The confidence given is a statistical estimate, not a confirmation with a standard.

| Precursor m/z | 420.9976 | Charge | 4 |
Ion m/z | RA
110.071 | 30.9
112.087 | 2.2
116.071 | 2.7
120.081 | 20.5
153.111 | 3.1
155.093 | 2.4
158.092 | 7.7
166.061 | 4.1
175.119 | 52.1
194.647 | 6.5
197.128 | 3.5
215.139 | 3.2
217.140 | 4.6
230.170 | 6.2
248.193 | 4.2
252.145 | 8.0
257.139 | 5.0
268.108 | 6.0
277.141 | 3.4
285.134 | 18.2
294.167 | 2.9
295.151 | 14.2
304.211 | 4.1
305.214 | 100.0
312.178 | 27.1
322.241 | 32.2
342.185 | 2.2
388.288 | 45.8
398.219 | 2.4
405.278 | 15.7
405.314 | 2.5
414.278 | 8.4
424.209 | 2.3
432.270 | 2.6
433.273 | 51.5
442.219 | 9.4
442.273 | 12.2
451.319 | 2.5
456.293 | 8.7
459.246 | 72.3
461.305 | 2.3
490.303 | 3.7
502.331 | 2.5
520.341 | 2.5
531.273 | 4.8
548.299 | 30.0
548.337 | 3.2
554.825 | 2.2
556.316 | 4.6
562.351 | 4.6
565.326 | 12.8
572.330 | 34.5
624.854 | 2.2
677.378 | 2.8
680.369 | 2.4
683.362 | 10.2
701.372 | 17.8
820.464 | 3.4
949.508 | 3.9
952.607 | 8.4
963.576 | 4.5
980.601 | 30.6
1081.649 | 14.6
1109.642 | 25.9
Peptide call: (+304.21)-QDK(+304.21)EIFHR
Chance of being right: 99%
Elemental formula: C63[13C]14H123N17[15N]4O20; Calculated mass: 1679.9604 Da; Precursor mass error: +0.5 ppm; Bond coverage: 7 of 7; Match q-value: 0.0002; Protein match: Sodium/hydrogen exchanger 3 (Slc9a3, G3X939); Protein's organism: Mus musculus; Neutral mass: 1679.961 Da; Order not shown by the fragments: none
Peak identities: whole tag = 305.214, y3 = 459.246, y1 = 175.119, b1 = 433.273, y4 = 572.330, imm H = 110.071, b3 = 980.601, b2 = 548.299, y2 = 312.178, b4 = 1109.642, imm F = 120.081, int FH = 285.134, y5 = 701.372, a1 = 405.278, a4 = 1081.649, y2-17 = 295.151, y5-18 = 683.362, y3-17 = 442.219, a3 = 952.607, y1-17 = 158.092, int FH-28 = 257.139, b2-17 = 531.273, int K(+304.21)E = 562.351, b3-17 = 963.576, int DK(+304.21) = 548.337, y2-18 = 294.167, int DK(+304.21)E = 677.378, int DK(+304.21)-28 = 520.341, int IFH = 398.219, y7^2 = 624.854, y5-18^2 = 342.185, imm R-17 = 112.087

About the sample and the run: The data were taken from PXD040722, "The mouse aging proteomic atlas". The sample was obtained from Mus musculus. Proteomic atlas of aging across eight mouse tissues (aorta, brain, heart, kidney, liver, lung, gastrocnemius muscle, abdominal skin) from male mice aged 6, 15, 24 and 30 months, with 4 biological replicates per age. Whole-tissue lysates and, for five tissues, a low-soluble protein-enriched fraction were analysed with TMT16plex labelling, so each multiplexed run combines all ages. Recorded for this sample: strain: C57BL/6J; genotype: wild type; mixed in run: ages 6, 15, 24 and 30 months. Proteins were cut into peptides with trypsin. Measurements were performed with Orbitrap Fusion Lumos as the instrument.